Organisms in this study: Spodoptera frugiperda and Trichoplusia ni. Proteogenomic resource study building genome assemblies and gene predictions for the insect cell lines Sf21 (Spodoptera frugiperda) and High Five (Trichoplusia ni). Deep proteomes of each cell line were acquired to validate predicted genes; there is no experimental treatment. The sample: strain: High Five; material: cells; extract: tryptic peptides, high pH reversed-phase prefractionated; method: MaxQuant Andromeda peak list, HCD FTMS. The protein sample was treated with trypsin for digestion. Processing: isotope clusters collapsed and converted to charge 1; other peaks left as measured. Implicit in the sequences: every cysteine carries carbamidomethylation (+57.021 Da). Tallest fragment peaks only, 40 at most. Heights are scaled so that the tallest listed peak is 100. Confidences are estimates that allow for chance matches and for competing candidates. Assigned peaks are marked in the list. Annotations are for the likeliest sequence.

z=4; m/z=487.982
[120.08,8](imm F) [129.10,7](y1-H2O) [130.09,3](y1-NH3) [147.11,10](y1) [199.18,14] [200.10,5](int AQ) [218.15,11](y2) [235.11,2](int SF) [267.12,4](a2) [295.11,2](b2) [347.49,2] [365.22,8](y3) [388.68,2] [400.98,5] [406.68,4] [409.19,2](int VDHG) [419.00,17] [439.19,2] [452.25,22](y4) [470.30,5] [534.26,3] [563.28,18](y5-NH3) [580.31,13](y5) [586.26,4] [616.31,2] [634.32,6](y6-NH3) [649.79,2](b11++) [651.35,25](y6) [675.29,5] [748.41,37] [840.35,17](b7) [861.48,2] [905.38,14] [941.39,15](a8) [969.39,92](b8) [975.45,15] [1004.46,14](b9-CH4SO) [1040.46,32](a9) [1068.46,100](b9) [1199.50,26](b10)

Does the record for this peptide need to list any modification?
Yes, modified as follows: oxidation on M1.

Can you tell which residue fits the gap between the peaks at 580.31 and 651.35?
They sit 71.04 apart, and that matches alanine (A) (residue mass 71.04).

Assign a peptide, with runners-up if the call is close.
M(ox)FVDHGHEVMVAQSFAK
Conf.: 99%

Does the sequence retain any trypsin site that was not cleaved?
It has none.

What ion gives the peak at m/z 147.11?
Peak m/z 147.11 -> y1: the last residue (K), charge 1+.

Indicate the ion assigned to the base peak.
m/z 1068.46 represents b9, namely the first 9 residues (MFVDHGHEV), charge 1+.

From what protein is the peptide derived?
Aspartate aminotransferase (LOC113493187, A0A7E5VEX4, Trichoplusia ni), residues 262 to 278.